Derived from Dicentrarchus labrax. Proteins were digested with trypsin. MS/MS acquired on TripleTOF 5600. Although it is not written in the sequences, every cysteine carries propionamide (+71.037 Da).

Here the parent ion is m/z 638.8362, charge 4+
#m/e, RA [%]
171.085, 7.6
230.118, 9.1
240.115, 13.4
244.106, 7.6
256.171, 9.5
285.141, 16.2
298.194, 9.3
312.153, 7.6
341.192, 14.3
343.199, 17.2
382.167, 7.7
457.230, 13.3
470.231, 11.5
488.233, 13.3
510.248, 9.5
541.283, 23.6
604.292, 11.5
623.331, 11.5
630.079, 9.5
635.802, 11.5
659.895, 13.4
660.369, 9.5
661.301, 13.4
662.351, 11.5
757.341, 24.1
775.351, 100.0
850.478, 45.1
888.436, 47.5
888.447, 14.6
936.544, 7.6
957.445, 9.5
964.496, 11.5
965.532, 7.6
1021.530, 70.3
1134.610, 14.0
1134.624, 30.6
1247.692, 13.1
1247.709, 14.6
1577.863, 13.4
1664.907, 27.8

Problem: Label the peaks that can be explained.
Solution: y3 (341.192), y4 (470.231), y5 (541.283), y8 (850.478), y10 (1021.530), y11 (1134.624), y12 (1247.709), y16 (1577.863), y17 (1664.907), y23^2 (1134.610), b5 (604.292), b6 (661.301), b7 (775.351), b8 (888.436), b9^2 (488.233), b7-H2O (757.341), b9-H2O (957.445), internal-SAAI (343.199)

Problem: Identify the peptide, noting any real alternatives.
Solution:
#1 HFATFGNLSTSAAILGNPLVAEHGK	very strong

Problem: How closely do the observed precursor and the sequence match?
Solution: The computed m/z is 638.8369; the error is therefore -1.0 ppm.

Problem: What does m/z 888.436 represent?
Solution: Ion: b8. m/z: 888.436. Corresponds to the first 8 residues (HFATFGNL), charge 1+.